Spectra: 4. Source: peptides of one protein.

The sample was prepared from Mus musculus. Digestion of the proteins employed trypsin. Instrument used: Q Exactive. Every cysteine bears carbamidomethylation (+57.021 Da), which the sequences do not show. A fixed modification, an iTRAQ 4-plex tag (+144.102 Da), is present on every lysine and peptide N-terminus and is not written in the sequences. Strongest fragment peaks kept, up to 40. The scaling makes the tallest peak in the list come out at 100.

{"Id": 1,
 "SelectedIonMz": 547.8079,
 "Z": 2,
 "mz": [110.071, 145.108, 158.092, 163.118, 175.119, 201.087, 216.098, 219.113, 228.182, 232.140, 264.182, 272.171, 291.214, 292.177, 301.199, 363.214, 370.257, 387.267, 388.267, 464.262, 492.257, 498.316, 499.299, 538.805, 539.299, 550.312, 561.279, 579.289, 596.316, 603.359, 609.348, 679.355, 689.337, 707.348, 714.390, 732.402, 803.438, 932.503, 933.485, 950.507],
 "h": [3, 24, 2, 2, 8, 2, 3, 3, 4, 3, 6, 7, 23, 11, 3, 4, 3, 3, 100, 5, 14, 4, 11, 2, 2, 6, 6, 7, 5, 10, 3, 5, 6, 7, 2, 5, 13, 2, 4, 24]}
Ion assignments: 145.108: tag ion, 201.087: internal AE, 216.098: internal SQ, 264.182: a(1), 291.214: y(1), 292.177: b(1), 363.214: b(2), 370.257: y(2)-H2O, 388.267: y(2), 464.262: a(3), 492.257: b(3), 498.316: y(3)-H2O, 499.299: y(3)-NH3, 538.805: precursor-H2O^2, 539.299: precursor-NH3^2, 561.279: b(4)-H2O, 579.289: b(4), 603.359: y(4), 679.355: a(5), 689.337: b(5)-H2O, 707.348: b(5), 714.390: y(5)-H2O, 732.402: y(5), 803.438: y(6)
Call: FAESQPK (prob. 99%)

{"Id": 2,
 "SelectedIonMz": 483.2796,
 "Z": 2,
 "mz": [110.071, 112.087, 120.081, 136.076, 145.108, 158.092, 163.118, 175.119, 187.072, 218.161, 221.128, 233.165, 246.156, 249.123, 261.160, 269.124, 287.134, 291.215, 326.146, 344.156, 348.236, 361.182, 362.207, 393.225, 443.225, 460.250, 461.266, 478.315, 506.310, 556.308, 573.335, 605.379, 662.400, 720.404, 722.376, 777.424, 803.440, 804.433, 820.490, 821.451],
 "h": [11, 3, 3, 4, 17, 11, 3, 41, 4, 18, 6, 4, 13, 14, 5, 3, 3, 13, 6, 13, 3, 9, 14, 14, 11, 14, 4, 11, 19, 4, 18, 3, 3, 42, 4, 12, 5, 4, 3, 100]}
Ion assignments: 112.087: immonium R-NH3, 120.081: immonium F, 145.108: tag ion, 158.092: y(1)-NH3, 175.119: y(1), 187.072: internal GE, 218.161: a(1), 233.165: internal FL-CO, 246.156: b(1), 261.160: internal FL, 287.134: y(2)-NH3, 344.156: y(3)-NH3, 361.182: y(3), 393.225: b(2), 443.225: y(4)-NH3, 460.250: y(4), 478.315: a(3), 506.310: b(3), 556.308: y(5)-NH3, 573.335: y(5), 605.379: b(4), 662.400: b(5), 720.404: y(6)
Call: TFLVGER (prob. 99%)

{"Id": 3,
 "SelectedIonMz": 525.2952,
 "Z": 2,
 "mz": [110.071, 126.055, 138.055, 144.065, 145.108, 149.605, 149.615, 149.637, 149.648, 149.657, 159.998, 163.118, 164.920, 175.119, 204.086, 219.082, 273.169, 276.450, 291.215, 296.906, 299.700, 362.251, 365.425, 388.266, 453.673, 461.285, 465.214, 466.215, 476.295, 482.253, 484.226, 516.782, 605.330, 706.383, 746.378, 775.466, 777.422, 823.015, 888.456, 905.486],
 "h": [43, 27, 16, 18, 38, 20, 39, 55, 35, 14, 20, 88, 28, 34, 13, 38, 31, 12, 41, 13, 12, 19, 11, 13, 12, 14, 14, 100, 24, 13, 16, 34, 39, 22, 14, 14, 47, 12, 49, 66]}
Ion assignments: 145.108: tag ion, 273.169: b(1), 291.215: y(1), 362.251: y(2), 476.295: y(3), 516.782: precursor-NH3^2, 605.330: y(4), 706.383: y(5), 777.422: y(6)
Call: QATENAK (prob. 99%)

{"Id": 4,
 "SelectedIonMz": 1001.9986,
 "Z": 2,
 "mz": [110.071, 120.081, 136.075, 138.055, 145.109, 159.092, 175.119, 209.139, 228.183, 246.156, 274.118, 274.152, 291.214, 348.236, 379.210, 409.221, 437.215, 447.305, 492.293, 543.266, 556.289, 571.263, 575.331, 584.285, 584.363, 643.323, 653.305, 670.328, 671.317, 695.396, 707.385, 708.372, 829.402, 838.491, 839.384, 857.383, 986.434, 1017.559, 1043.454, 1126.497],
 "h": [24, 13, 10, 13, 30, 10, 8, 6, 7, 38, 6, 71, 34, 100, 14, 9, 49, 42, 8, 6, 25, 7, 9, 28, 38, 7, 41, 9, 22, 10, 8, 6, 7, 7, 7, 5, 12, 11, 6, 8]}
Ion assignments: 110.071: immonium H, 120.081: immonium F, 136.075: immonium Y, 145.109: tag ion, 159.092: immonium W, 246.156: a(1), 274.118: internal SW, 274.152: b(1), 291.214: y(1), 348.236: y(2), 409.221: a(2), 437.215: b(2), 447.305: y(3), 556.289: a(3), 584.285: b(3), 584.363: y(4), 643.323: a(4), 653.305: b(4)-H2O, 671.317: b(4), 695.396: y(5)-NH3, 839.384: b(5)-H2O, 986.434: b(6), 1017.559: y(8), 1043.454: b(7), 1126.497: b(8)-H2O
Call: EYFSWEGTFQHVGK (prob. 99%)

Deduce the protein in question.
Elongation factor 1-gamma (Eef1g, Q9D8N0).

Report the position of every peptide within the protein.
QATENAK (126-132), TFLVGER (150-156), FAESQPK (221-227), EYFSWEGTFQHVGK (415-428).

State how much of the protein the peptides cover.
8%, that is 35 of 437 residues.